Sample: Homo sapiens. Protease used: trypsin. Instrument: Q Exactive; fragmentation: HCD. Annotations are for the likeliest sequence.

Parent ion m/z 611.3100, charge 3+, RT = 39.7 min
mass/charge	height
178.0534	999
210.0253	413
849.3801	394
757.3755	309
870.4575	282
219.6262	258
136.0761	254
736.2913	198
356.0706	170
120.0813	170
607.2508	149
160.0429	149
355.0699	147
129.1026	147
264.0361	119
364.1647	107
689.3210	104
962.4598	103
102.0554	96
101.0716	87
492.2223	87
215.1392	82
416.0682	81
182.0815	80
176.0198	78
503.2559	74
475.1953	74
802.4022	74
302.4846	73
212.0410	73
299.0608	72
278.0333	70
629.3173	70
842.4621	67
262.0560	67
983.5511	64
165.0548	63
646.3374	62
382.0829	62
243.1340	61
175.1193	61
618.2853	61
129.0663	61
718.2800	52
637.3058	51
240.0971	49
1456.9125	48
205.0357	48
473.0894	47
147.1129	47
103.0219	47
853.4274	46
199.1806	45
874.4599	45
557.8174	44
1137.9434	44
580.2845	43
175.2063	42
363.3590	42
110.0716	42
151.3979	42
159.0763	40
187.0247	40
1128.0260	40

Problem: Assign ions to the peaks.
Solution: 101.0716 [immonium Q], 102.0554 [immonium E], 129.1026 [y1-H2O], 147.1129 [y1], 364.1647 [y3], 475.1953 [y4-NH3], 492.2223 [y4], 607.2508 [y5], 629.3173 [b5], 718.2800 [y6-H2O], 736.2913 [y6], 757.3755 [b6], 842.4621 [a7], 849.3801 [y7], 853.4274 [b7-NH3], 870.4575 [b7], 962.4598 [y8], 983.5511 [b8]

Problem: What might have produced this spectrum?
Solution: KLEEEQIILEDQNCK
P(correct): 99%